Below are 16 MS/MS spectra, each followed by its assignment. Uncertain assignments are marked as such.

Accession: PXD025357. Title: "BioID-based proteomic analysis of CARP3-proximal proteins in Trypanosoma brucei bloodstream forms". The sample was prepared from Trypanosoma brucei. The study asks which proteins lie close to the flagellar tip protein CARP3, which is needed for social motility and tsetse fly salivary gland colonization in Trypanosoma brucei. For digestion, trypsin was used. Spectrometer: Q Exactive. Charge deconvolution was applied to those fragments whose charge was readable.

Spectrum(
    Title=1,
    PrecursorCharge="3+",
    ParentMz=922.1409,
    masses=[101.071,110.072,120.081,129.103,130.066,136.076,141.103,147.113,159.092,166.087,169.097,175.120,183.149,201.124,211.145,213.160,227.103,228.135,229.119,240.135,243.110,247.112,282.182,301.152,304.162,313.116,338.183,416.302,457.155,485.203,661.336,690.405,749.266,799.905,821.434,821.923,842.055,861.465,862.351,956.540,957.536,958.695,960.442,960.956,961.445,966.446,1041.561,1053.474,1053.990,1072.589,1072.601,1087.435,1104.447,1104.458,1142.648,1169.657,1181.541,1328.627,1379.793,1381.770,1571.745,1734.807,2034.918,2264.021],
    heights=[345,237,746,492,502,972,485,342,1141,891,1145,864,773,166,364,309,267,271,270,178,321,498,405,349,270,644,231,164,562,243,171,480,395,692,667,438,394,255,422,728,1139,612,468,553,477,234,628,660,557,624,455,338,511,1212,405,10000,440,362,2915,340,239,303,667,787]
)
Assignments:
1169.657 y(10)
1379.793 y(12)
169.097 PA internal
957.536 y(8)-H2O
183.149 IP-CO internal
1104.447 b(9)
247.112 b(2)
129.103 y(1)-H2O
141.103 PA-CO internal
690.405 y(12)++
1072.601 y(9)
862.351 b(7)
282.182 PAI internal
749.266 b(6)
211.145 IP internal
101.071 immonium Q
147.113 y(1)
1087.435 b(9)-NH3
243.110 NQ internal
228.135 LN internal
229.119 LD internal
201.124 LD-CO internal
416.302 y(3)
Peptide matches:
  VM(+15.99)EDEELNQPAIPLPPTTLDELRK (0.90)
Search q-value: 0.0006
Measured neutral mass: 2763.401 Da

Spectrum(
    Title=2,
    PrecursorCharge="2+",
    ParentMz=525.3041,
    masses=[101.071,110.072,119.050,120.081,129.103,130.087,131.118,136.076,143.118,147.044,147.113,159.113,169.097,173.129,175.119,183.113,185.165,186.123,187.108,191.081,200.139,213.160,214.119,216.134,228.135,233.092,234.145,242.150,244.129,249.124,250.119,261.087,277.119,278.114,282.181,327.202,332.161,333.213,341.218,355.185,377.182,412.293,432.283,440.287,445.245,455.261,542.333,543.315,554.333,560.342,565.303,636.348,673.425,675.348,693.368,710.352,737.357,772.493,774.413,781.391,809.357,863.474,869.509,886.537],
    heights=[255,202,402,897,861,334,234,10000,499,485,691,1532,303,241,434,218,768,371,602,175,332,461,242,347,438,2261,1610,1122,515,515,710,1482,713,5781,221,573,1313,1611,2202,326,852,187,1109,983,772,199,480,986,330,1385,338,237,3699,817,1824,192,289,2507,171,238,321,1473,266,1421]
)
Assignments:
136.076 immonium Y
278.114 b(2)
673.425 y(6)
772.493 y(7)
341.218 VLQ internal
333.213 y(3)
234.145 y(2)
159.113 VS-CO internal
261.087 b(2)-NH3
886.537 y(8)
560.342 y(5)
242.150 LQ internal
432.283 y(4)
543.315 y(5)-NH3
440.287 VLQV internal
129.103 y(1)-H2O
377.182 b(3)
185.165 VL-CO internal
250.119 a(2)
147.113 y(1)
187.108 VS internal
327.202 NVL internal
542.333 y(5)-H2O
213.160 VL internal
228.135 QV internal
186.123 NV-CO internal
216.134 y(2)-H2O
130.087 y(1)-NH3
200.139 QV-CO internal
169.097 VS-H2O internal
869.509 y(8)-NH3
101.071 immonium Q
214.119 NV internal
455.261 NVLQ internal
Peptide matches:
  YNVLQVVSK (0.99)
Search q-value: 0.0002
Measured neutral mass: 1048.594 Da

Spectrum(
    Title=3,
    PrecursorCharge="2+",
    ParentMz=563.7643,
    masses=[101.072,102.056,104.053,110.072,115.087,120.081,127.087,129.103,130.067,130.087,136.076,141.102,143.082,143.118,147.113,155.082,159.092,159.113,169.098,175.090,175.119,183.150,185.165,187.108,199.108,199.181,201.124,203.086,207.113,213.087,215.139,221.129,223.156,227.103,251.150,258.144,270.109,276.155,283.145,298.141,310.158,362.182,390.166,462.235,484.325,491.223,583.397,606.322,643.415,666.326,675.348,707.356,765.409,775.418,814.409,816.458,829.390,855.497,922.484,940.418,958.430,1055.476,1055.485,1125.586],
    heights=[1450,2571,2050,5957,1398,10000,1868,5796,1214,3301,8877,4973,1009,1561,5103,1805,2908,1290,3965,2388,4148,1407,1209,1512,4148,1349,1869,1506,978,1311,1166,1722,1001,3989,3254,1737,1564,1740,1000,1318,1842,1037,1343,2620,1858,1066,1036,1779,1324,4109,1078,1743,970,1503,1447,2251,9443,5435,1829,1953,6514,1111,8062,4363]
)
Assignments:
120.081 immonium F
829.390 y(6)
136.076 immonium Y
1055.485 y(8)
958.430 y(7)
129.103 y(1)-H2O
147.113 y(1)
141.102 a(2)
199.108 PE-CO internal
666.326 y(5)
227.103 PE internal
169.098 b(2)
130.087 y(1)-NH3
159.092 immonium W
462.235 y(3)
102.056 immonium E
940.418 y(7)-H2O
276.155 y(2)
258.144 y(2)-H2O
390.166 PEY internal
298.141 b(3)
Peptide matches:
  APEYGFWEK (0.99)
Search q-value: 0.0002
Measured neutral mass: 1125.514 Da

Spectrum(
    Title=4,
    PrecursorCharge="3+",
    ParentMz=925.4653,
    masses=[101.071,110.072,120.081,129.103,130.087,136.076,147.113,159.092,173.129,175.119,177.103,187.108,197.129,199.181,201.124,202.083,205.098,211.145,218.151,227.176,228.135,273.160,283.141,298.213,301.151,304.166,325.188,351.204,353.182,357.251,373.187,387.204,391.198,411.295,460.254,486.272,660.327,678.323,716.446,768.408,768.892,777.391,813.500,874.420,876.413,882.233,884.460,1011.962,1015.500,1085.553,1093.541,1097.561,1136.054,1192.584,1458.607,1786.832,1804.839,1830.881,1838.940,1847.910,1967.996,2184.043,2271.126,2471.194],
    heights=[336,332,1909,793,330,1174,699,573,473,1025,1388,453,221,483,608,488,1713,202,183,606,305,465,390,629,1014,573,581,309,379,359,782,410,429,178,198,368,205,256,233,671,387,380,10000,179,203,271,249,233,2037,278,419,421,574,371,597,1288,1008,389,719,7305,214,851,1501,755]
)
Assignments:
813.500 y(7)
120.081 immonium F
205.098 b(2)
2271.126 y(20)
177.103 a(2)
175.119 y(1)
2184.043 y(19)
373.187 b(4)-H2O
2471.194 y(22)
1838.940 y(16)
201.124 SL internal
1136.054 y(20)++
304.166 b(3)
173.129 SL-CO internal
187.108 VS internal
391.198 b(4)
768.892 y(13)-NH3++
777.391 y(13)++
1192.584 y(21)++
486.272 b(5)-H2O
110.072 immonium H
884.460 y(15)++
716.446 y(6)
1967.996 y(17)
660.327 b(7)-H2O
211.145 IP internal
Peptide matches:
  GFVSLSSEEATLC(+57.02)SENHIPPALFLR (0.99)
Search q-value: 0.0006
Measured neutral mass: 2773.374 Da

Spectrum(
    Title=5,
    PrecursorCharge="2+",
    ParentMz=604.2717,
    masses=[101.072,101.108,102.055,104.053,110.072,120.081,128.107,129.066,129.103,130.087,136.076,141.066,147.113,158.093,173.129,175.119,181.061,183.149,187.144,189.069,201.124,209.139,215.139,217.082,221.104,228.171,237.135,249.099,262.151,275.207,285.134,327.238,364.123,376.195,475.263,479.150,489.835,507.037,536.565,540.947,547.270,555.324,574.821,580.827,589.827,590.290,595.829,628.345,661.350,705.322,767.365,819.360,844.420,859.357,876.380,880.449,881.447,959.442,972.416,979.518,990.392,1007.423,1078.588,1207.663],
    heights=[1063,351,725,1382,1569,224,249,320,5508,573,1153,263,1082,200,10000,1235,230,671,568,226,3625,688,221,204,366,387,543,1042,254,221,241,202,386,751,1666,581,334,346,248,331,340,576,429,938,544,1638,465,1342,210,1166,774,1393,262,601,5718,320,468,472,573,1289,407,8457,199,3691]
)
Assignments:
173.129 a(2)
1007.423 y(9)
876.380 y(8)
201.124 b(2)
475.263 y(4)
590.290 y(5)
819.360 y(7)
104.053 immonium M
175.119 y(1)
705.322 y(6)
376.195 y(3)
859.357 y(8)-NH3
990.392 y(9)-NH3
262.151 y(2)
189.069 MG internal
158.093 y(1)-NH3
Peptide matches:
  TVMGNDDVNSR (0.99)
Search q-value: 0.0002
Measured neutral mass: 1206.529 Da

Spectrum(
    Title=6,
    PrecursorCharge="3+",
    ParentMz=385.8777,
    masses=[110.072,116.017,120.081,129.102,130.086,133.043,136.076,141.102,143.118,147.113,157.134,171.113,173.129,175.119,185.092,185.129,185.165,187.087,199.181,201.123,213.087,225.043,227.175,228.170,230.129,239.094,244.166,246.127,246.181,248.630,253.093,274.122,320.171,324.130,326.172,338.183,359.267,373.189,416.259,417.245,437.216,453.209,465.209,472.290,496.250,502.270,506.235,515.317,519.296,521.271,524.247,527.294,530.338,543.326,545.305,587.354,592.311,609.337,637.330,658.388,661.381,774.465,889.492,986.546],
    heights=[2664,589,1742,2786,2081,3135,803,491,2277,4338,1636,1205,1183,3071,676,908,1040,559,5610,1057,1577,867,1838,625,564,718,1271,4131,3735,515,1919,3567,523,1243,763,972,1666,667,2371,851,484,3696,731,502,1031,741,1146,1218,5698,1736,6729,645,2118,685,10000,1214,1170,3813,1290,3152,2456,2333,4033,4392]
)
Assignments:
524.247 b(5)
519.296 y(4)
147.113 y(1)
609.337 a(6)
246.181 y(2)
453.209 b(4)
133.043 immonium C(cam)
129.102 y(1)-H2O
110.072 immonium H
130.086 y(1)-NH3
359.267 y(3)
637.330 b(6)
324.130 HDA internal
173.129 a(2)
506.235 b(5)-H2O
201.123 b(2)
496.250 b(9)-H2O++
338.183 b(3)
502.270 y(4)-NH3
373.189 C(+57.02)IV internal
228.170 y(2)-H2O
320.171 b(3)-H2O
437.216 LHDA internal
Peptide matches:
  SLHDAIC(+57.02)IVK (0.99)
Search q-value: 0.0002
Measured neutral mass: 1154.611 Da

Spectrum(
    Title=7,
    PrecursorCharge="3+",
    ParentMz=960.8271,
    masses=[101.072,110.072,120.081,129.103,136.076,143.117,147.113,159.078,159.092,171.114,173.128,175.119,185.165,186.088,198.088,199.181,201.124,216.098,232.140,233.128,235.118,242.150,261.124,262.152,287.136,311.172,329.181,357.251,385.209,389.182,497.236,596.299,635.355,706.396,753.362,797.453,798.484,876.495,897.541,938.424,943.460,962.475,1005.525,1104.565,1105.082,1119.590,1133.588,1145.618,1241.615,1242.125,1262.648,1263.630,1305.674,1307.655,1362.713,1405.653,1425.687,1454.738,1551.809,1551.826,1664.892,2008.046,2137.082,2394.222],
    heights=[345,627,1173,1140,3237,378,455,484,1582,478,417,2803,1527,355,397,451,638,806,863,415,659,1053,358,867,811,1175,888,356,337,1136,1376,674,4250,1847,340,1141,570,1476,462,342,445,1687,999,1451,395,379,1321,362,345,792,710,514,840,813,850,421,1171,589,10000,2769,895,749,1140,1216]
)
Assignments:
1551.809 y(14)
175.119 y(1)
159.092 immonium W
1104.565 y(20)++
2394.222 y(21)
311.172 b(4)-H2O
2137.082 y(19)
242.150 AIG internal
1664.892 y(15)
329.181 b(4)
232.140 y(2)
216.098 GAS internal
2008.046 y(18)
110.072 immonium H
1454.738 y(13)
159.078 b(2)
198.088 GAS-H2O internal
101.072 immonium Q
Peptide matches:
  SAIGASWAETELIPHAQC(+57.02)VSNITIVGR (0.90)
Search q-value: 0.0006
Measured neutral mass: 2879.459 Da

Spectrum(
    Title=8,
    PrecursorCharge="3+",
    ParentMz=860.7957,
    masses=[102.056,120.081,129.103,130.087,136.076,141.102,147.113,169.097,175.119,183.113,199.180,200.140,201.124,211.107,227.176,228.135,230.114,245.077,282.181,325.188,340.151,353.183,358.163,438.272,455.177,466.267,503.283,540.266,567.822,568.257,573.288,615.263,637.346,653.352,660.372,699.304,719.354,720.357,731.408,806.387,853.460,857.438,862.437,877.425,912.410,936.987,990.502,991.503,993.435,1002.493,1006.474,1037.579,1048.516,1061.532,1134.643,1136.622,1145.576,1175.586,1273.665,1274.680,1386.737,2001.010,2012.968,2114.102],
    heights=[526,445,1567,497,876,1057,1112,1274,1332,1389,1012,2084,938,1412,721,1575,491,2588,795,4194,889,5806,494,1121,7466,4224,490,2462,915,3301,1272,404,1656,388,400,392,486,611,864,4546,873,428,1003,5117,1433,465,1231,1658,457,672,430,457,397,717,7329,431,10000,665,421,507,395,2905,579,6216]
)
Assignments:
1134.643 y(10)
200.140 a(2)
228.135 b(2)
129.103 y(1)-H2O
211.107 b(2)-NH3
147.113 y(1)
567.822 y(10)++
136.076 immonium Y
853.460 y(7)
102.056 immonium E
130.087 y(1)-NH3
1037.579 y(9)
660.372 b(6)
653.352 y(5)
Peptide matches:
  NIIGYVSQEDTLIPALTVYETIK (0.90)
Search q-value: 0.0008
Measured neutral mass: 2579.365 Da

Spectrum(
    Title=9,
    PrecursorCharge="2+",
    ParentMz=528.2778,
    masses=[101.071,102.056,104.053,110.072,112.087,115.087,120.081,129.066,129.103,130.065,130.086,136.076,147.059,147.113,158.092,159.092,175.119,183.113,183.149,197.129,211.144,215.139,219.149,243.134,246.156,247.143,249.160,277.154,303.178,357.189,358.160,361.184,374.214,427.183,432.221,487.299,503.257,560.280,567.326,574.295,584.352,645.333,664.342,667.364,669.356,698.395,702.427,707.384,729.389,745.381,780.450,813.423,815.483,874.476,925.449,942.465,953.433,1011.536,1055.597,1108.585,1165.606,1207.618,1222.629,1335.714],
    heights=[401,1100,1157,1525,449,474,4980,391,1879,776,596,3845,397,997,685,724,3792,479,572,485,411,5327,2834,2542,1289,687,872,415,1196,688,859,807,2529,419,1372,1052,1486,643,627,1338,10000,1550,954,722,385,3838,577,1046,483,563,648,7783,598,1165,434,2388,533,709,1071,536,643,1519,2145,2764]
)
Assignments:
584.352 y(5)
813.423 y(7)
215.139 a(2)
698.395 y(6)
175.119 y(1)
243.134 b(2)
374.214 y(3)
942.465 y(8)
303.178 y(2)
102.056 immonium E
487.299 y(4)
358.160 b(3)
357.189 y(3)-NH3
158.092 y(1)-NH3
567.326 y(5)-NH3
183.149 PL-CO internal
112.087 immonium R-NH3
211.144 PL internal
101.071 immonium Q
Peptide matches:
  LEDNPLAQR (0.99)
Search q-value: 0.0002
Measured neutral mass: 1054.541 Da

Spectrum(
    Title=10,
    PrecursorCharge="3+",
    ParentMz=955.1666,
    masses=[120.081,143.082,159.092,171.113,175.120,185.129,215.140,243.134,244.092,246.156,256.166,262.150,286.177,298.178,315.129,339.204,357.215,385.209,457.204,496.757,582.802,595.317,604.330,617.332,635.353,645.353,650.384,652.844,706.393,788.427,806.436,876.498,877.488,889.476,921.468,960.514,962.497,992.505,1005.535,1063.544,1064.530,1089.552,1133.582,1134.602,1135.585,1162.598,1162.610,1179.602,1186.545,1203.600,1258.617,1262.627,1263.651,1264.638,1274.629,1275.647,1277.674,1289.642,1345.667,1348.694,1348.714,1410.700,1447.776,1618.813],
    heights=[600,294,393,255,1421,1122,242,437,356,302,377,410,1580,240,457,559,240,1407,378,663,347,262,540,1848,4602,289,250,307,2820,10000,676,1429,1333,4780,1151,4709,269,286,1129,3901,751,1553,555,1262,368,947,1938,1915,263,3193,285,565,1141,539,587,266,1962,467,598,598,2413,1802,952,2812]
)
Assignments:
788.427 y(8)
889.476 y(9)
960.514 y(10)
1203.600 y(12)
1348.714 b(14)
1277.674 b(13)
286.177 b(3)
1089.552 y(11)
175.120 y(1)
185.129 b(2)
1447.776 b(15)
1345.667 y(14)
1274.629 y(13)
1289.642 y(27)++
315.129 ANE internal
244.092 NE internal
246.156 y(2)
143.082 AA internal
171.113 GL internal
650.384 b(7)
215.140 LT internal
Peptide matches:
  ALTPPGLQEAIDAAVAAANEATPSSATVAR (0.99)
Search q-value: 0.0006
Measured neutral mass: 2862.478 Da

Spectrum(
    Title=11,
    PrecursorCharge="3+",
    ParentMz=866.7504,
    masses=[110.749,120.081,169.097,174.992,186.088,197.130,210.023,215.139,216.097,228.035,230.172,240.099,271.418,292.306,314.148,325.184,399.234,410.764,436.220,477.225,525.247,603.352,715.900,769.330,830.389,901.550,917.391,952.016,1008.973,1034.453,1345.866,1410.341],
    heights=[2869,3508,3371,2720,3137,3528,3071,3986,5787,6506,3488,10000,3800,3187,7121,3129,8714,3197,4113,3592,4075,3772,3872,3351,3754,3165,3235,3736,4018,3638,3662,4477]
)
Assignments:
240.099 b(2)
436.220 b(4)-H2O
1008.973 y(17)++
830.389 y(14)++
1034.453 y(8)
477.225 y(4)
769.330 y(6)
325.184 a(3)
Peptide matches:
  (-17.03)-QQLTQTQQELAQALHQYEAAC(+57.02)R (0.90)
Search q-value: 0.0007
Measured neutral mass: 2597.229 Da

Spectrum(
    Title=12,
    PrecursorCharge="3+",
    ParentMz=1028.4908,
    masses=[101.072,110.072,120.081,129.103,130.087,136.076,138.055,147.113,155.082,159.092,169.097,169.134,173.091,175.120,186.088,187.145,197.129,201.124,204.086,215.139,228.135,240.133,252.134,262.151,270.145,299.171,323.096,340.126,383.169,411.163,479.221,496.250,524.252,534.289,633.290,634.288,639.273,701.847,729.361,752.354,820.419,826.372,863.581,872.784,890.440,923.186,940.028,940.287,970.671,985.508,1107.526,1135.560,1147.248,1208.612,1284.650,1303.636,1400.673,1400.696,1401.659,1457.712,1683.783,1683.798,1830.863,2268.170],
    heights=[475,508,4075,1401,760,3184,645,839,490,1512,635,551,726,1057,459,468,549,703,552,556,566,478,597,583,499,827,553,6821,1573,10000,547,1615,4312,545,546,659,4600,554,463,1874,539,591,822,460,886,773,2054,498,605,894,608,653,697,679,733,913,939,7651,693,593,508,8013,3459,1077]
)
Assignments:
411.163 b(4)-NH3
1683.798 y(17)
1400.696 y(14)
340.126 b(3)-NH3
639.273 b(6)-NH3
524.252 b(5)-NH3
120.081 immonium F
1830.863 y(18)
136.076 immonium Y
752.354 b(7)-NH3
129.103 y(1)-H2O
1400.673 b(12)
1303.636 y(13)
147.113 y(1)
299.171 NAI internal
130.087 y(1)-NH3
173.091 TA internal
201.124 y(2)-NH3
1107.526 y(11)
252.134 GPP internal
1457.712 y(15)
169.134 PV-CO internal
197.129 PV internal
534.289 y(6)
1683.783 b(15)
155.082 GP internal
101.072 a(1)
729.361 y(15)++
186.088 NA internal
Peptide matches:
  QNNAIDIYGTYFPEGPPVEDESLGTASAK (0.90)
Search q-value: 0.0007
Measured neutral mass: 3082.451 Da

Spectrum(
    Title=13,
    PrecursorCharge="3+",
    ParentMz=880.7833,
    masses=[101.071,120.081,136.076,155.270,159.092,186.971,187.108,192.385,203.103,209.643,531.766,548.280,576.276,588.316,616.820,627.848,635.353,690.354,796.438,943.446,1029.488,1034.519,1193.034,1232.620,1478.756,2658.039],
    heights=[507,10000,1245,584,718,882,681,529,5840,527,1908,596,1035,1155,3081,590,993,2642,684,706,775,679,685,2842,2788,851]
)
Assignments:
120.081 immonium F
203.103 y(2)
1232.620 b(13)
1478.756 b(15)
136.076 immonium Y
635.353 b(7)
Peptide matches:
  LPVGPGNPSNELGFVIAAEYLANNPS (0.60)
Measured neutral mass: 2639.328 Da

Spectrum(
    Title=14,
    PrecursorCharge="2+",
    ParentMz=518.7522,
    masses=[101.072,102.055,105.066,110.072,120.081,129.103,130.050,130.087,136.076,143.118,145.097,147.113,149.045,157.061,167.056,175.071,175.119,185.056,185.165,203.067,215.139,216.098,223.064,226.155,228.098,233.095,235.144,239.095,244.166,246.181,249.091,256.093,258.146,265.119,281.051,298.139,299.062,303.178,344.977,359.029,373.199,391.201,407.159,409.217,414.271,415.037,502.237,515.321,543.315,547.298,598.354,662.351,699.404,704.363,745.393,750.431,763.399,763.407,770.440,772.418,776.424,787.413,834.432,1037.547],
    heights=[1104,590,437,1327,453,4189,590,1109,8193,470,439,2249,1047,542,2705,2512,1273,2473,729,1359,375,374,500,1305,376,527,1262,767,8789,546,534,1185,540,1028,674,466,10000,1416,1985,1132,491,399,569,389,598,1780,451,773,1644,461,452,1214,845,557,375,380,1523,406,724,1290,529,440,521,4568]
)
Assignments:
244.166 y(2)
129.103 y(1)-H2O
175.071 a(2)
185.056 b(2)-H2O
147.113 y(1)
763.399 y(7)
203.067 b(2)
226.155 y(2)-H2O
662.351 y(6)
256.093 b(3)-H2O
130.087 y(1)-NH3
699.404 y(7)-CH4SO
515.321 y(5)
770.440 y(8)-CH4SO
414.271 y(4)
407.159 SATM(+15.99) internal
834.432 y(8)
373.199 y(7)-H2O++
598.354 y(6)-CH4SO
409.217 y(8)-NH3++
745.393 y(7)-H2O
Peptide matches:
  DSATM(+15.99)TGIPK (0.99)
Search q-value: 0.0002
Measured neutral mass: 1035.490 Da

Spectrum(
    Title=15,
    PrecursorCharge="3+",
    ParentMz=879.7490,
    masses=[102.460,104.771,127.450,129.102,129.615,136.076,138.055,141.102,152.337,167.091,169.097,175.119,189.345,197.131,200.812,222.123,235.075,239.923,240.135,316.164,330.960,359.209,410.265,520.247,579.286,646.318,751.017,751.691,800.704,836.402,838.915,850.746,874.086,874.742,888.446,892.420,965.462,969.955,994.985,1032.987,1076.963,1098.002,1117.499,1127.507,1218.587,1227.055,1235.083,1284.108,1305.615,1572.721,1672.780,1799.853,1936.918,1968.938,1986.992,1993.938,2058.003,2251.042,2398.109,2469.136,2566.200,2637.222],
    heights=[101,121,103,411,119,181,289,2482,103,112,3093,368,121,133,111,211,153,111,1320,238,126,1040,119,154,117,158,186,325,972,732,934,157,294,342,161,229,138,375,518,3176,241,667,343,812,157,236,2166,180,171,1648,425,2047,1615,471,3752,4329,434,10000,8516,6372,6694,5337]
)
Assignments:
2251.042 y(20)
2398.109 y(21)
2566.200 y(23)
2469.136 y(22)
2637.222 precursor
1993.938 y(17)
1032.987 y(18)++
169.097 b(2)
141.102 a(2)
1235.083 y(22)++
1799.853 y(15)
1572.721 y(13)
1936.918 y(16)
240.135 b(3)
836.402 y(14)++
175.119 y(1)
316.164 PAF internal
222.123 b(3)-H2O
136.076 immonium Y
410.265 y(3)-H2O
Peptide matches:
  APAFGEAGHQVGYNNYGGYQQRPR (0.90)
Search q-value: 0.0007
Measured neutral mass: 2636.225 Da

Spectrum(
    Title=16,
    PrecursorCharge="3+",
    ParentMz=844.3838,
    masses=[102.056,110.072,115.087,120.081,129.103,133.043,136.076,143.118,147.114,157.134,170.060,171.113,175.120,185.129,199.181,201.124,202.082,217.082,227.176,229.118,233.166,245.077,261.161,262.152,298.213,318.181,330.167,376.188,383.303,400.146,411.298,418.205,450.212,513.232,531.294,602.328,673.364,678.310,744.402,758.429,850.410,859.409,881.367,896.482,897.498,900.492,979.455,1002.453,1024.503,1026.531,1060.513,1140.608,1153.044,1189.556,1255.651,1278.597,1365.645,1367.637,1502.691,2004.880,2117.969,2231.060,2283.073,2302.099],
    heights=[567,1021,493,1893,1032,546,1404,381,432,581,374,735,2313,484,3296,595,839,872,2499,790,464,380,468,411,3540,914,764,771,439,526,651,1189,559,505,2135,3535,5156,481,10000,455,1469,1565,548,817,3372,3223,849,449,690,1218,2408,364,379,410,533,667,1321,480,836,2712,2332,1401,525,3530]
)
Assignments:
744.402 y(7)
673.364 y(6)
602.328 y(5)
900.492 y(9)
1060.513 y(10)
175.120 y(1)
531.294 y(4)
120.081 immonium F
136.076 immonium Y
418.205 y(3)
318.181 LFG internal
217.082 SE internal
979.455 b(9)-H2O
202.082 b(2)
229.118 VE internal
330.167 SEL internal
171.113 VA internal
201.124 VE-CO internal
157.134 AL-CO internal
102.056 immonium E
881.367 b(8)-NH3
133.043 immonium C(cam)
400.146 b(4)-H2O
513.232 b(5)-H2O
185.129 AL internal
678.310 b(6)
261.161 LF internal
233.166 LF-CO internal
1189.556 y(11)
143.118 VA-CO internal
245.077 DE internal
Peptide matches:
  SNSELFGYVETDEC(+57.02)GVAAALNER (0.99)
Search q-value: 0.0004
Measured neutral mass: 2530.130 Da